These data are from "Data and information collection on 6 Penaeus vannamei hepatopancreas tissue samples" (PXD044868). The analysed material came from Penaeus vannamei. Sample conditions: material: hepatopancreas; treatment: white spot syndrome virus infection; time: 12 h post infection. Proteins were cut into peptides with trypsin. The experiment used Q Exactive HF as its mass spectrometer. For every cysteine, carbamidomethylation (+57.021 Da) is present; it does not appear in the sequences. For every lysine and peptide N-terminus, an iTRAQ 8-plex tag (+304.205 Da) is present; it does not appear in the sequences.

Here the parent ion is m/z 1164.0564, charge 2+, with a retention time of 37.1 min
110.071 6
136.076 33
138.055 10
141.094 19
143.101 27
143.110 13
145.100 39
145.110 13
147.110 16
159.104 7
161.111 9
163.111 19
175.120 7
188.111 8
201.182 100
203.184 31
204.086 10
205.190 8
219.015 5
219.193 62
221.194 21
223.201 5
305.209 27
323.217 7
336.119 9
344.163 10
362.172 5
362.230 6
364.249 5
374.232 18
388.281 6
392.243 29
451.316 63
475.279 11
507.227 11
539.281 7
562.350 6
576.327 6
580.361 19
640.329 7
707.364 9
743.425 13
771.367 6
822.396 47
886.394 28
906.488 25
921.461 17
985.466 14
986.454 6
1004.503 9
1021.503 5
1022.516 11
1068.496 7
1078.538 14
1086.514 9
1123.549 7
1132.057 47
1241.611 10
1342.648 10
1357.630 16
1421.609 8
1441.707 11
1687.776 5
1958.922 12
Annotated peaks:
imm. Y	136.076
int. YGD	336.119
a1+	364.249
b1+	392.243
y1+	451.316
b2-CH4SO+	475.279
b2+	539.281
y2-H2O+	562.350
b3-CH4SO+	576.327
y2+	580.361
b3+	640.329
y3+	743.425
b4+	771.367
b5-CH4SO+	822.396
b5+	886.394
y4+	906.488
b6-CH4SO+	921.461
b6+	985.466
y5+	1021.503
b7-CH4SO+	1022.516
b7-H2O+	1068.496
y6+	1078.538
b7+	1086.514
prec-CH4SO++	1132.057
y7+	1241.611
y8+	1342.648
b10-CH4SO+	1357.630
b10+	1421.609
y9+	1441.707
y11+	1687.776
Top hit: SM(+15.99)TMDVTYGDYYEK
Estimated probability: 0.99
PTMs: oxidation on M2
Formula: C88[13C]14H155N21[15N]2O34S2
Mass error: +1.0 ppm
Explained intensity: 47%
From protein: protein-glutamine gamma-glutamyltransferase (B6CGM1)
Protein's organism: Penaeus vannamei
Observed mass: 2326.098 Da
Order not fixed by the main ion series: none